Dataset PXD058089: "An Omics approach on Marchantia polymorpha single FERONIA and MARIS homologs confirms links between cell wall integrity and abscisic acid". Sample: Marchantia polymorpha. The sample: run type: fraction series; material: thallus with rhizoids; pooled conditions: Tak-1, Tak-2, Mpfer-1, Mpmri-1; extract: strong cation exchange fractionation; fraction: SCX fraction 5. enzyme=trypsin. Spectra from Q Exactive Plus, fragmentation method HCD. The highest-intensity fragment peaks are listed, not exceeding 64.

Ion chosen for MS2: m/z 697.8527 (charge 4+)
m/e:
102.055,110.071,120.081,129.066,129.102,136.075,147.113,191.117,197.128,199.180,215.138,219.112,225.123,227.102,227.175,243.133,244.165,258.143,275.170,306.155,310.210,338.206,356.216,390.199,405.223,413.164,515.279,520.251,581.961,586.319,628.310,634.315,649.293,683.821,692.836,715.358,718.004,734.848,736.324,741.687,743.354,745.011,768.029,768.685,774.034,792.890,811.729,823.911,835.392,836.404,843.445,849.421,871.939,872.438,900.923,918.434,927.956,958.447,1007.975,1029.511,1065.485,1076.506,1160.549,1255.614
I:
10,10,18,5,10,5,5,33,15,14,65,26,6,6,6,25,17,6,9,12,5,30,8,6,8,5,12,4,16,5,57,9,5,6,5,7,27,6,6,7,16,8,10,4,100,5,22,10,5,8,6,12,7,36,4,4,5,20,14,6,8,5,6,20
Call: EILLPAHVDESVTEPEADKEAPSSPK
Assignment confidence: 99%
Molecular formula: C121H194N30O45; Backbone bonds with an ion: 19 of 25; Organism: Marchantia polymorpha; Measured neutral mass: 2787.382 Da; Residues the ladder does not order: E1-I2, P15-E16, A17-K19, P22-S24
Peaks accounted for:
102.055  a(1)
110.071  imm(H)
129.102  y(1)-H2O
147.113  y(1)
199.180  internal IL-CO
215.138  a(2)
225.123  b(2)-H2O
227.102  internal EP
227.175  internal IL
243.133  b(2)
244.165  y(2)
258.143  y(5)²⁺
306.155  internal PAH
338.206  b(3)-H2O
356.216  b(3)
405.223  internal PAHV
413.164  internal PEAD
515.279  y(5)
520.251  internal PAHVD
586.319  y(6)
628.310  y(12)²⁺
649.293  internal PAHVDE
683.821  y(13)-H2O²⁺
692.836  y(13)²⁺
715.358  y(7)
718.004  y(20)³⁺
734.848  y(14)-NH3²⁺
741.687  y(21)³⁺
743.354  y(14)²⁺
774.034  y(22)³⁺
792.890  y(15)²⁺
811.729  y(23)³⁺
836.404  y(16)²⁺
849.421  y(24)³⁺
900.923  y(17)²⁺
958.447  y(18)²⁺
1007.975  y(19)²⁺
1029.511  y(10)
1076.506  y(20)²⁺
1160.549  y(22)²⁺
1255.614  y(12)